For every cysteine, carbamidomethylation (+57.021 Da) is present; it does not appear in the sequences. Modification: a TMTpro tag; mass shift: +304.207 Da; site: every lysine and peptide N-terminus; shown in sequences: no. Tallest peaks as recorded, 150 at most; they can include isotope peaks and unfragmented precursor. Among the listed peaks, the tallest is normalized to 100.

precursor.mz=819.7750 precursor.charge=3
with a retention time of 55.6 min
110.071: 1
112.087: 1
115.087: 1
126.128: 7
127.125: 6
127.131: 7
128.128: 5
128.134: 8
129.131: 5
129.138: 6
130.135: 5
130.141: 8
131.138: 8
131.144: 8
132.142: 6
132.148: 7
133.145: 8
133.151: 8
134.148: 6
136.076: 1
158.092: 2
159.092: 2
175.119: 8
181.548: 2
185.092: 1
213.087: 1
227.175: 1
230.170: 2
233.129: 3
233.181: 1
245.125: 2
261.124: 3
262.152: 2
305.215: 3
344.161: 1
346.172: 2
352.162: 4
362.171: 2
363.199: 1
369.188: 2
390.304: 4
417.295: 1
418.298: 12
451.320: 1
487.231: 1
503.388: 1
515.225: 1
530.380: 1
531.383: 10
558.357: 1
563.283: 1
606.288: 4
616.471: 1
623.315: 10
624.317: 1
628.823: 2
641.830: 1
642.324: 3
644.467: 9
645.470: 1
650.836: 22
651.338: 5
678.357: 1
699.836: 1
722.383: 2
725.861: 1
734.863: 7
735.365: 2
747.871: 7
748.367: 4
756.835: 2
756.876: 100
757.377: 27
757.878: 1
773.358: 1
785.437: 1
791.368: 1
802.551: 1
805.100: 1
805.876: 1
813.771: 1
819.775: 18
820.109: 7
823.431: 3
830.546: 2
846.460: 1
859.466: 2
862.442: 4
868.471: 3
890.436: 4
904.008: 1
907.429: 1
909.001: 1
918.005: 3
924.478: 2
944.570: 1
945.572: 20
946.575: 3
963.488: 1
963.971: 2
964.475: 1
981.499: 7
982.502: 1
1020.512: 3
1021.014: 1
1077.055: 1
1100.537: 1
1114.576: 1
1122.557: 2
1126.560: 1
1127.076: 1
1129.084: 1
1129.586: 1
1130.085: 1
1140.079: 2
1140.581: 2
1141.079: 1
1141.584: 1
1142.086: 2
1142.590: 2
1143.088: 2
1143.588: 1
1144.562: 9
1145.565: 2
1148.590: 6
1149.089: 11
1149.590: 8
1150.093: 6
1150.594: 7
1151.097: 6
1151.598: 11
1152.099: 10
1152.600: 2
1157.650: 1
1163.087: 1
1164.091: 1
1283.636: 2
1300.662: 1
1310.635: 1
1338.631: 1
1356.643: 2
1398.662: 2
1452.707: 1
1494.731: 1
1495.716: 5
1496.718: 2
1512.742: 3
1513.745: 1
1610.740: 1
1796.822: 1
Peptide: LILWDPDRYGTTVPYTSR - 99%
Modifications: only the fixed ones; Formula: C107[13C]7H174N26[15N]2O32; Theoretical neutral mass: 2456.3024 Da; Mass error: +0.3 ppm; Explained intensity: 78%; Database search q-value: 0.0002; Source protein: MAGUK p55 subfamily member 2 (Mpp2, Q9WV34); Position in protein: 370-387
Fragment ions:
  112.087 Imm-R-NH3
  126.128 tag reporter
  127.125 tag reporter
  127.131 tag reporter
  128.128 tag reporter
  128.134 tag reporter
  129.131 tag reporter
  129.138 tag reporter
  130.135 tag reporter
  130.141 tag reporter
  131.138 tag reporter
  131.144 tag reporter
  132.142 tag reporter
  132.148 tag reporter
  133.145 tag reporter
  133.151 tag reporter
  134.148 tag reporter
  136.076 Imm-Y
  158.092 y1-NH3+
  159.092 Imm-W
  175.119 y1+
  185.092 int. DP-CO
  213.087 int. DP
  227.175 int. IL
  233.129 int. PY-CO
  245.125 y2-NH3+
  261.124 int. PY
  262.152 y2+
  305.215 whole tag
  344.161 int. PYT-H2O
  346.172 y3-NH3+
  362.171 int. PYT
  363.199 y3+
  369.188 int. PDR
  390.304 a1+
  418.298 b1+
  503.388 a2+
  531.383 b2+
  606.288 y5-NH3+
  616.471 a3+
  623.315 y5+
  624.317 y5+ isotope
  641.830 y11-H2O++
  642.324 y11-NH3++
  644.467 b3+
  645.470 b3+ isotope
  650.836 y11++
  651.338 y11++ isotope
  699.836 y12-NH3++
  722.383 y6+
  747.871 y13-H2O++
  748.367 y13-H2O++ isotope
  756.876 y13++
  757.377 y13++ isotope
  757.878 y13++ 2nd isotope
  802.551 a4+
  805.876 y14-NH3++
  813.771 p-H2O+++
  819.775 p+++
  820.109 p+++ isotope
  823.431 y7+
  830.546 b4+
  859.466 b12-H2O++
  868.471 b12++
  907.429 y15++
  909.001 b13-H2O++
  918.005 b13++
  924.478 y8+
  945.572 b5+
  946.575 b5+ isotope
  963.488 y9-H2O+
  963.971 y16++
  964.475 y16++ isotope
  981.499 y9+
  982.502 y9+ isotope
  1020.512 y17++
  1021.014 y17++ isotope
  1126.560 y10-H2O+
  1144.562 y10+
  1145.565 y10+ isotope
  1157.650 b7+
  1283.636 y11-NH3+
  1300.662 y11+
  1398.662 y12-NH3+
  1494.731 y13-H2O+
  1495.716 y13-NH3+
  1496.718 y13-NH3+ isotope
  1512.742 y13+
  1513.745 y13+ isotope
  1610.740 y14-NH3+
  1796.822 y15-NH3+

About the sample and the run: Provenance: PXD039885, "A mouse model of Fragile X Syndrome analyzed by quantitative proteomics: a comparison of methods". The sample was taken from Mus musculus. Experimental condition: material: cerebellum; tmt mix: wild type and Fmr1 knockout. Proteolytic enzyme: trypsin. Data were collected with HCD fragmentation on Orbitrap Eclipse.